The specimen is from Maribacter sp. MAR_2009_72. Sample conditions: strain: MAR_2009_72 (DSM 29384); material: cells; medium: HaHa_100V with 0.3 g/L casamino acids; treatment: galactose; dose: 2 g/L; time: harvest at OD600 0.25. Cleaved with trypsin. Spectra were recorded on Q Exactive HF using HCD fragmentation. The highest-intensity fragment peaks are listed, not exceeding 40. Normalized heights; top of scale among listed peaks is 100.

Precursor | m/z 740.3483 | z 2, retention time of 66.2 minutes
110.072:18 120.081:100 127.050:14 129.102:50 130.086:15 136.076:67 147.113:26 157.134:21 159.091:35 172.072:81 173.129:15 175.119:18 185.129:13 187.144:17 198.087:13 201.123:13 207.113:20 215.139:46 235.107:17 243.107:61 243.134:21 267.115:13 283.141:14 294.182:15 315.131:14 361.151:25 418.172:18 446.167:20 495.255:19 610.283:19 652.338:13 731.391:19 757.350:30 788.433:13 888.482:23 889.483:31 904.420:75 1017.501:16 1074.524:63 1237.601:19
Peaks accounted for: y(1)+ = 147.113, y(2)+ = 294.182, y(4)+ = 495.255, y(5)+ = 610.283, y(6)+ = 757.350, y(7)+ = 904.420, y(8)+ = 1017.501, y(9)+ = 1074.524, b(2)+ = 172.072, b(3)+ = 243.107, y(1)-H2O+ = 129.102, y(1)-NH3+ = 130.086, b(5)-NH3+ = 446.167, internal-AY-CO = 207.113, internal-AY = 235.107, imm. F = 120.081, imm. Y = 136.076
Best match: GNAYGIFFDNSFK (0.99)
Modified residues: none
Molecular formula: C70H94N16O20
Precursor error: -0.7 ppm
Residues the ladder does not order: G1-N2, N10-S11